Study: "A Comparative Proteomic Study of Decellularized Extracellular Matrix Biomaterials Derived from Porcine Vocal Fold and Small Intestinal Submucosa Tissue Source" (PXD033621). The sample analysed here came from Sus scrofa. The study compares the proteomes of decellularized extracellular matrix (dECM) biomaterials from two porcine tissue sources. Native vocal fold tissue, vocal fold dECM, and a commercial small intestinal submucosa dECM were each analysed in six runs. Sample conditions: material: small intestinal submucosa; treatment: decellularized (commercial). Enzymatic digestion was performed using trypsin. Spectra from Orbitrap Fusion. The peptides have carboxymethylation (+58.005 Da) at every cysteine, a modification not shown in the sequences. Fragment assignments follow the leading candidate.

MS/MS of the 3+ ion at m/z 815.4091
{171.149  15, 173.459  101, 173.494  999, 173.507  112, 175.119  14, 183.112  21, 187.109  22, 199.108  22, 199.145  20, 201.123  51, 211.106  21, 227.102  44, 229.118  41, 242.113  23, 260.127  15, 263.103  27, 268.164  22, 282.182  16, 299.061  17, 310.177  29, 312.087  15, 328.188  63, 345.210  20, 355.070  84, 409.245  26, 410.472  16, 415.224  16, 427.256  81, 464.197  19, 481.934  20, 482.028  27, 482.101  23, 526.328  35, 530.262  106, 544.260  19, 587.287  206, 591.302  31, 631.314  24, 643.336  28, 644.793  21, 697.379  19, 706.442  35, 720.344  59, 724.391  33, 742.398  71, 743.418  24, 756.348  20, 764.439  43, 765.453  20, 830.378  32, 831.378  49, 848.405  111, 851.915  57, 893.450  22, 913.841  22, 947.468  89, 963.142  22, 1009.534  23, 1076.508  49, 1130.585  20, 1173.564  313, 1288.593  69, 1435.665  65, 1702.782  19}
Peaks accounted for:
* 591.302 = y5
* 720.344 = y6
* 848.405 = y7
* 947.468 = y8
* 1076.508 = y9
* 1173.564 = y10
* 587.287 = y10²⁺
* 1288.593 = y11
* 644.793 = y11²⁺
* 1435.665 = y12
* 851.915 = y15²⁺
* 229.118 = b2
* 328.188 = b3
* 427.256 = b4
* 526.328 = b5
* 742.398 = b7
* 830.378 = y7-H2O
* 831.378 = y7-NH3
* 211.106 = b2-H2O
* 310.177 = b3-H2O
* 409.245 = b4-H2O
* 724.391 = b7-H2O
* 201.123 = a2
* 171.149 = internal VV-CO
* 199.108 = internal TP
* 199.145 = internal VV
* 227.102 = internal PE
* 263.103 = internal FD
* 268.164 = internal PGI
* 530.262 = internal PGIFD
Candidate: EVVVVDTPGIFDPEVQEEDTVK, probability 99%
PTMs: none | Chemical formula: C108H170N24O40 | Backbone bonds with an ion: 13 of 21 | Protein: GTPase, IMAP family member 4 (GIMAP4, A0A8D0I2N2) | Protein positions: 79-100 | Protein's organism: Sus scrofa | Neutral mass: 2443.205 Da